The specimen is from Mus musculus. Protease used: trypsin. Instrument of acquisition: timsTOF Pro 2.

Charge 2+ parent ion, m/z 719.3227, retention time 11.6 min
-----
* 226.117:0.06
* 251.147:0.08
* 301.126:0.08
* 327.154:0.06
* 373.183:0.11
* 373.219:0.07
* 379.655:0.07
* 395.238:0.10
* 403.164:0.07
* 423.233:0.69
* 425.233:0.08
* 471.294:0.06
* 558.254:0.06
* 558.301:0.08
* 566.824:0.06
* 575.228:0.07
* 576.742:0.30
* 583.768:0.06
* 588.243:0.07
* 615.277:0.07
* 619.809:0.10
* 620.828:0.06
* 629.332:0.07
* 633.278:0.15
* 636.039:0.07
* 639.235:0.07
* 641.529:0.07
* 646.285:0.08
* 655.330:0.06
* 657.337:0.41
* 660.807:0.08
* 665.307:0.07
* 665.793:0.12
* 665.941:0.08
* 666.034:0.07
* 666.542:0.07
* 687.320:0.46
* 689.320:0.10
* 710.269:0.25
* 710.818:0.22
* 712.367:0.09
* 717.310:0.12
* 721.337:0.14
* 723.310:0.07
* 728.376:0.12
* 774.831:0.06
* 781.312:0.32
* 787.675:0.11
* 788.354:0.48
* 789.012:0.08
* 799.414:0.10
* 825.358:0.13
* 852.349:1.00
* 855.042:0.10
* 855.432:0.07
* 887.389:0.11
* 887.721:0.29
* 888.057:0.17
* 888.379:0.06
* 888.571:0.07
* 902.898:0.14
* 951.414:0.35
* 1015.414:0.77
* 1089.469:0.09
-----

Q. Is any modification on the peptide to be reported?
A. Yes, the following: oxidation on M11.

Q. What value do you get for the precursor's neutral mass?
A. From (m/z − 1.00728) × 2 we get 1436.631 Da.

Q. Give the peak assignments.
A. int LH = 251.147 | int HY = 301.126 | y3-CH4SO = 373.183 | a4 = 395.238 | b4 = 423.233 | y10++ = 576.742 | y11++ = 633.278 | y5 = 639.235 | b6 = 657.337 | precursor-CH4SO++ = 687.320 | y6 = 710.269 | precursor-NH3++ = 710.818 | y7-CH4SO = 717.310 | b7 = 728.376 | y7 = 781.312 | y8-CH4SO = 788.354 | b8 = 799.414 | y8 = 852.349 | y9-CH4SO = 951.414 | y9 = 1015.414

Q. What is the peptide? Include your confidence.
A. TALHYAAASDM(+15.99)DR (prob. 99%)

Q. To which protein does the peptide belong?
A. Serine/threonine-protein phosphatase 6 regulatory ankyrin repeat subunit B (Ankrd44, B2RXR6), residues 473 to 485.

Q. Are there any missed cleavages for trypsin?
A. None present.